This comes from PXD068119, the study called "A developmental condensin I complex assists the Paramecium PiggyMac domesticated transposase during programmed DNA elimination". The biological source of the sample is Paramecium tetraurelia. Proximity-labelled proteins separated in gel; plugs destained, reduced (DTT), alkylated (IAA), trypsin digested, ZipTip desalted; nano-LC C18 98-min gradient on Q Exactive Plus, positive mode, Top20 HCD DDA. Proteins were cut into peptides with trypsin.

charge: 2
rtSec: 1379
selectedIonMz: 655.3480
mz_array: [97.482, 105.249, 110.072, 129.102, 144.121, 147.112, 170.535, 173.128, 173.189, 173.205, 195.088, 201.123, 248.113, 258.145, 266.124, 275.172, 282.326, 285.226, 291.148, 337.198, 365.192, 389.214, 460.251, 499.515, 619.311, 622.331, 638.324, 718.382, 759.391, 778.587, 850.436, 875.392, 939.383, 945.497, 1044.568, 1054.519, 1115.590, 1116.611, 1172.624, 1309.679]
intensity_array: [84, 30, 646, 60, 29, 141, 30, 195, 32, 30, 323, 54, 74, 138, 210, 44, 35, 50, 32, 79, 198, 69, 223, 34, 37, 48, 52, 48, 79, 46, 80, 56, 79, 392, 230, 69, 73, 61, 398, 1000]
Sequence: HGAVSVALDANGAK
Estimated confidence: 0.99
Alternatives: none
Modifications: none
Monoisotopic mass: 1308.6786 Da
Precursor mass error: +2.2 ppm
Explained intensity: 80%
Cleavages seen: 10 of 13
Protein: Chromosome undetermined scaffold_48, whole genome shotgun sequence (GSPATT00016207001, Q6PRD4)
Position in protein: 302-315
Organism: Paramecium tetraurelia
Measured neutral mass: 1308.681 Da
Ion assignments: {"imm. H": 110.072, "y1-18": 129.102, "y1": 147.112, "b2": 195.088, "y2-17": 201.123, "b3-18": 248.113, "y3-17": 258.145, "b3": 266.124, "y3": 275.172, "a4": 337.198, "b4": 365.192, "y4": 389.214, "y5": 460.251, "b7": 622.331, "y8": 759.391, "b9": 850.436, "y10": 945.497, "y11": 1044.568, "y13": 1172.624, "precursor": 1309.679}